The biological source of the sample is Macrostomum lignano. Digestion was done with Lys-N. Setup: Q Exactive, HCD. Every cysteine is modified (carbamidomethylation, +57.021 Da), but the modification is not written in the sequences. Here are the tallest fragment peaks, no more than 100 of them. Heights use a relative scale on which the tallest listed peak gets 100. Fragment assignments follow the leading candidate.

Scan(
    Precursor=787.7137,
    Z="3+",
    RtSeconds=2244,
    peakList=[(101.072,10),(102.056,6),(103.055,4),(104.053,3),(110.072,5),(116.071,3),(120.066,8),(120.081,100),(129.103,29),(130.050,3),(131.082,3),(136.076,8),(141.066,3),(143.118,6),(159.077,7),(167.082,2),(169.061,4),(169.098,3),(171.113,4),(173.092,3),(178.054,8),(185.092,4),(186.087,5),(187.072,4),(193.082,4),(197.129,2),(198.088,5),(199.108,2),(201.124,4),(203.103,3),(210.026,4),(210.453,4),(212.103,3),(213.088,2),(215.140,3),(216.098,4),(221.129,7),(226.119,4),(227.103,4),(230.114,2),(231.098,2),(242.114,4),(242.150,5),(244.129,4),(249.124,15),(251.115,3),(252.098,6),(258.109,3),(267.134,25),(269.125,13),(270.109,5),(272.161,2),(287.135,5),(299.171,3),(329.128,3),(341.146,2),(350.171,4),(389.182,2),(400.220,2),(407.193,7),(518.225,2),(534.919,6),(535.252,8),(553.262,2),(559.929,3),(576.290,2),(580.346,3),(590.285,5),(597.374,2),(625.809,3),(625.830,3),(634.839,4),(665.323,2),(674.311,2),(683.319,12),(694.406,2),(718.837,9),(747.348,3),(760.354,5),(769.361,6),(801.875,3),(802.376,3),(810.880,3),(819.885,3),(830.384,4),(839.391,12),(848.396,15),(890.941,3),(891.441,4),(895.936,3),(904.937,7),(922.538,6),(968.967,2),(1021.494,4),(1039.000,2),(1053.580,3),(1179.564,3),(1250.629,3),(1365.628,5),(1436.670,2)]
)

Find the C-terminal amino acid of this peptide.
Threonine [T].

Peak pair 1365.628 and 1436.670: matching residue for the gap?
It works out to 71.042, which fits alanine (A) (residue mass 71.037).

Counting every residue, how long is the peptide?
Peptide length = 22 residues.

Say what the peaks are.
120.066: y1, 267.134: y2, 553.262: y5, 244.129: b2, 407.193: b3, 1021.494: b8, 1179.564: b10, 590.285: b10 2+, 625.809: b11 2+, 1365.628: b12, 683.319: b12 2+, 1436.670: b13, 718.837: b13 2+, 769.361: b14 2+, 819.885: b15 2+, 848.396: b16 2+, 904.937: b17 2+, 968.967: b18 2+, 102.056: y1-H2O, 249.124: y2-H2O, 350.171: y3-H2O, 535.252: y5-H2O, 226.119: b2-H2O, 227.103: b2-NH3, 389.182: b3-H2O, 674.311: b12-H2O 2+, 760.354: b14-H2O 2+, 810.880: b15-H2O 2+, 839.391: b16-H2O 2+, 895.936: b17-H2O 2+, 1039.000: b20-H2O 2+, 131.082: int(SA-CO), 141.066: int(SA-H2O), 143.118: int(GI-CO), 159.077: int(SA), 171.113: int(GI), 173.092: int(AT), 185.092: int(TT-H2O), 186.087: int(QG), 187.072: int(AD), 203.103: int(TT), 212.103: int(SAA-H2O), 213.088: int(TE-H2O), 230.114: int(SAA), 231.098: int(TE), 242.150: int(IQ), 258.109: int(AAD), 269.125: int(QGT-H2O), 272.161: int(TGI), 287.135: int(QGT), 299.171: int(GIQ), 400.220: int(TGIQ), 101.072: immonium Q, 120.081: immonium F, 136.076: immonium Y

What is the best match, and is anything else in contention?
{"KDYLRTEDSAADATTGIQGTFT": "99%"}